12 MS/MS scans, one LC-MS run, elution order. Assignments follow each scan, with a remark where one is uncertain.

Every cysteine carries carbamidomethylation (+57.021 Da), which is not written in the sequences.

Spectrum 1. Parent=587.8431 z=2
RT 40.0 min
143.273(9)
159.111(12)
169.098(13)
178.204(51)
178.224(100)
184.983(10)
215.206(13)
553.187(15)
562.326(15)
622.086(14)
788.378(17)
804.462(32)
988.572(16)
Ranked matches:
  VSAIK[GG]LNTSK	fairly confident, 85%
Marked peaks:
159.111 a2
169.098 b2-H2O
562.326 y5
804.462 y6
988.572 y8

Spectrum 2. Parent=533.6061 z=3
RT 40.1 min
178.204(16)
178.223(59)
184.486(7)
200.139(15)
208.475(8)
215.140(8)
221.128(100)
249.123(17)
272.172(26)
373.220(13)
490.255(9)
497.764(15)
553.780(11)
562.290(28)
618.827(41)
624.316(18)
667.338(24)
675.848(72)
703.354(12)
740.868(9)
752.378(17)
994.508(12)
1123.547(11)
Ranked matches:
  TFNLEK[GG]QNHTPR	confident, 99%
Marked peaks:
221.128 a2
249.123 b2
272.172 y2
373.220 y3
497.764 y7 2+
553.780 y8-NH3 2+
562.290 y8 2+
618.827 y9 2+
624.316 y5
667.338 y10-NH3 2+
675.848 y10 2+
740.868 y11-NH3 2+
752.378 y6
994.508 y7
1123.547 y8

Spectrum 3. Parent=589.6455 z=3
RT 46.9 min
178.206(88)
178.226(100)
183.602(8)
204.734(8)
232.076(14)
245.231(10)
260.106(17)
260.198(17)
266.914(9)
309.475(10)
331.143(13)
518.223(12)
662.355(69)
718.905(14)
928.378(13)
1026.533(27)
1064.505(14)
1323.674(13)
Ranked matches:
  VCALPTVSGK[GG]HQDLK	fairly confident, 90%
Marked peaks:
260.106 b2
260.198 y2
331.143 b3
662.355 y11 2+
1026.533 y8

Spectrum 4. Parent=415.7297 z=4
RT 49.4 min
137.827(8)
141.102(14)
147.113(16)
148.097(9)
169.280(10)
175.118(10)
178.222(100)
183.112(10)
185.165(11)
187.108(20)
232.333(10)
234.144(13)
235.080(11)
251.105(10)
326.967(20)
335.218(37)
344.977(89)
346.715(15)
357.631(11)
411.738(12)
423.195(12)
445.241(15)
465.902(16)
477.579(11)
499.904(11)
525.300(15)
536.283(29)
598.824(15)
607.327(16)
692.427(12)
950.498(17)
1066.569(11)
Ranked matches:
  LVNHFVEEFK[GG]RK	fairly confident, 95%
Marked peaks:
147.113 y1
185.165 a2
346.715 y4 2+
445.241 y9 3+
525.300 y7 2+
598.824 y8 2+
692.427 y4
950.498 y6

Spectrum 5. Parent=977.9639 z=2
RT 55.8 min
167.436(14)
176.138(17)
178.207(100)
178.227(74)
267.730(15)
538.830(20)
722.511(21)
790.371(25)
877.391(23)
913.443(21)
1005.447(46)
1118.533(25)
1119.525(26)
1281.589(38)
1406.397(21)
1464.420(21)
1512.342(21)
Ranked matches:
  AQMTK[GG]YLQSNSNNWR	fairly confident, 90%
Marked peaks:
877.391 y7
1005.447 y8
1118.533 y9
1281.589 y10

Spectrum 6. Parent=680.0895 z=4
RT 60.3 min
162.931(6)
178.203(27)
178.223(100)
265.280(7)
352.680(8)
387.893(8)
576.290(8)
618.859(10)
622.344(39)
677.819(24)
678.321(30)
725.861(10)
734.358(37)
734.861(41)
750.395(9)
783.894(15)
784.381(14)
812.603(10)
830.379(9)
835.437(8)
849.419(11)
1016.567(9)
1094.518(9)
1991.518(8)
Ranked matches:
  QHLQQSIANMVLSCDK[GG]QPHNVR	fairly confident, 90%
Marked peaks:
352.680 b6-H2O 2+
576.290 b10 2+
622.344 y5
677.819 y10 2+
678.321 y10 2+ isotope
725.861 y11-NH3 2+
734.358 y11 2+
734.861 y11 2+ isotope
750.395 y6
783.894 y12 2+
835.437 b7
849.419 y13 2+

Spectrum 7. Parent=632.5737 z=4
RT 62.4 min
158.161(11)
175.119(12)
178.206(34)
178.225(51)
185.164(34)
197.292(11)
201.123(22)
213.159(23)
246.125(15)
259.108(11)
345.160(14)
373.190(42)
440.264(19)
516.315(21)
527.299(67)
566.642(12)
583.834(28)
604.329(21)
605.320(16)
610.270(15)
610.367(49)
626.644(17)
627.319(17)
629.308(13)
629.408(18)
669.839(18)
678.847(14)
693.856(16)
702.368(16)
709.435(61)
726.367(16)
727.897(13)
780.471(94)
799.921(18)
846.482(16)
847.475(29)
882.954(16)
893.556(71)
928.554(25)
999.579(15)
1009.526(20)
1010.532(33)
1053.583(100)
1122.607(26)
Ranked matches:
  ATHYHLSSQVQEM[Oxidation]AGK[GG]IDLLR	fairly confident, 90%
Marked peaks:
175.119 y1
516.315 y4
610.270 b5
629.408 y5
693.856 y11-NH3 2+
702.368 y11 2+
928.554 y7
999.579 y8
Looks chimeric with: VLCLAVAVGHVK, charge 2, m/z 633.37; its peaks: b2 213.159, b3 373.190, y4 440.264, y6 610.367, y7 709.435, y8 780.471, y9 893.556, y10 1053.583

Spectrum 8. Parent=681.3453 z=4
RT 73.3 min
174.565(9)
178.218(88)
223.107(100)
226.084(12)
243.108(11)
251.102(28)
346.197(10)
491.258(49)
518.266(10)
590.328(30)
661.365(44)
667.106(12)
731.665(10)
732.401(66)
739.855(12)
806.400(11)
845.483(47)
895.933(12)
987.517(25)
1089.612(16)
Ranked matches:
  SYENQKPPFDAK[GG]NPFLAAVTTNR	tentative, 60%
  SYENQK[GG]PPFDAKNPFLAAVTTNR	doubtful, 30%
Marked peaks (top candidate):
223.107 a2
243.108 internal NQ
251.102 b2
491.258 y4
590.328 y5
661.365 y6
732.401 y7
845.483 y8
1089.612 y10

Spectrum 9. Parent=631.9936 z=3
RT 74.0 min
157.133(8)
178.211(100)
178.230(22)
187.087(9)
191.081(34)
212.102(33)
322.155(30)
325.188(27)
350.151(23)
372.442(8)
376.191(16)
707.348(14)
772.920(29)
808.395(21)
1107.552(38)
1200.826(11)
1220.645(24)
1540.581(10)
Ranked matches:
  YWPNILGK[GG]TTMVSNR	fairly confident, 90%
Marked peaks:
212.102 internal PN
322.155 a2
325.188 internal PNI
350.151 b2
376.191 y3
707.348 y6
772.920 y13 2+
808.395 y7
1107.552 y9
1220.645 y10

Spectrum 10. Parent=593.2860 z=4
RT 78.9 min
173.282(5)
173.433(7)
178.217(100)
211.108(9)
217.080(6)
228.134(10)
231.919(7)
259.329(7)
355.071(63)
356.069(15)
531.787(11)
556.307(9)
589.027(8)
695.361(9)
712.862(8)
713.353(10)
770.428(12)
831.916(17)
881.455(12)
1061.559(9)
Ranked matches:
  LNSEEMK[GG]EAYYQTLHLMR	fairly confident, 90%
Marked peaks:
211.108 b2-NH3
228.134 b2
556.307 y4
589.027 p-NH3 4+
712.862 y11 2+
770.428 y6
881.455 y7-NH3
1061.559 y8

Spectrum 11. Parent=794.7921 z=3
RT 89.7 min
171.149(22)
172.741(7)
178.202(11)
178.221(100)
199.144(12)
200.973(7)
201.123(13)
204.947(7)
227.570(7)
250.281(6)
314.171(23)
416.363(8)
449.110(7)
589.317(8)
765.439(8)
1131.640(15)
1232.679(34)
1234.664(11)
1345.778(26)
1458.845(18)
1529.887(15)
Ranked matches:
  VVDLLNQAALITNDSK[GG]ITVLK	fairly confident, 90%
Marked peaks:
171.149 a2
199.144 b2
201.123 internal TV
314.171 b3
765.439 y13 2+
1131.640 y9
1232.679 y10
1345.778 y11
1458.845 y12
1529.887 y13

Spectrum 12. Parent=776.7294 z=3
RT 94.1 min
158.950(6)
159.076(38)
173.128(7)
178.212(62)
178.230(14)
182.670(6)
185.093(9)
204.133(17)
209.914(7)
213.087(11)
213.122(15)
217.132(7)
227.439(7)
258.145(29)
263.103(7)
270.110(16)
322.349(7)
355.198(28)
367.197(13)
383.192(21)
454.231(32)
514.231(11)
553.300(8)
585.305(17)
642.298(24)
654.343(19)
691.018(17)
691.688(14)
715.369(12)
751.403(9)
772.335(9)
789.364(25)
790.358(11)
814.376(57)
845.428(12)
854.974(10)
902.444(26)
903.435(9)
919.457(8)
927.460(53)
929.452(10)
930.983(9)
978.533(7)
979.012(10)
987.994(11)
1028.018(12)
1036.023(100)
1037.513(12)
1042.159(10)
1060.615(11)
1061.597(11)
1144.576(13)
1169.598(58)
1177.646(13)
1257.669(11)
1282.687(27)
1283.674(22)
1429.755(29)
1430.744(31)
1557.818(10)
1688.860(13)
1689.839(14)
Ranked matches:
  TGVPDGIMQFIK[GG]LCTVSYGK	confident, 99%
Marked peaks:
159.076 b2
185.093 internal PD-CO
204.133 y2
213.087 internal PD
258.145 b3
270.110 internal PDG
355.198 b4
367.197 y3
383.192 internal PDGI
454.231 y4
514.231 internal PDGIM
553.300 y5
585.305 y9 2+
654.343 y6
691.018 y17 3+
715.369 y11 2+
814.376 y7
927.460 y8
929.452 b16-NH3 2+
1036.023 y17 2+
1169.598 y9
1282.687 y10
1429.755 y11
1557.818 y12
1688.860 y13

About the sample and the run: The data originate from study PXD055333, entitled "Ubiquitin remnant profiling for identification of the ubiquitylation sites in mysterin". The biological source of the sample is Homo sapiens. The sample: strain: HEK293T; material: cells; genotype: mysterin RING finger mutant (H4014N) overexpression; extract: K-ε-GG ubiquitin remnant peptide enrichment. Peptides were generated by digestion with trypsin. Fragmentation by HCD; spectra measured on Orbitrap Fusion Lumos.